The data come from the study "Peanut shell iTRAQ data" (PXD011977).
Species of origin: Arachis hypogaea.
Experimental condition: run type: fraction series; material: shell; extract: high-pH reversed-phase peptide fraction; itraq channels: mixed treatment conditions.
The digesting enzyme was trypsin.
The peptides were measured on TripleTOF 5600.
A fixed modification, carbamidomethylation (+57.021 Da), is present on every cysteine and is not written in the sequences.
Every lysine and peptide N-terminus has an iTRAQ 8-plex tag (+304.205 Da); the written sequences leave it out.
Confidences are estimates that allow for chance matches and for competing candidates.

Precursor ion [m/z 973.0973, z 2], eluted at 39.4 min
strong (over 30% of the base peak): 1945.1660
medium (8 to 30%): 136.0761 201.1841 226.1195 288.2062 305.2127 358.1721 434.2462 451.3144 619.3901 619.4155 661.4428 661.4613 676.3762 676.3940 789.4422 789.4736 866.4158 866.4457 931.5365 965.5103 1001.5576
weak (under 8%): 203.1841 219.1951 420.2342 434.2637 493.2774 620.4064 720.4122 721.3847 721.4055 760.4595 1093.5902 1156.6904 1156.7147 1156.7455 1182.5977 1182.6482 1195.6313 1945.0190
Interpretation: EELICLKK
Chance of being right: 55%
Annotation: 451.3144 = y1 +K, 1156.7455 = y4 +CLK, 434.2637 = b1 +E, 676.3762 = b3 +EL, 789.4736 = b4 +I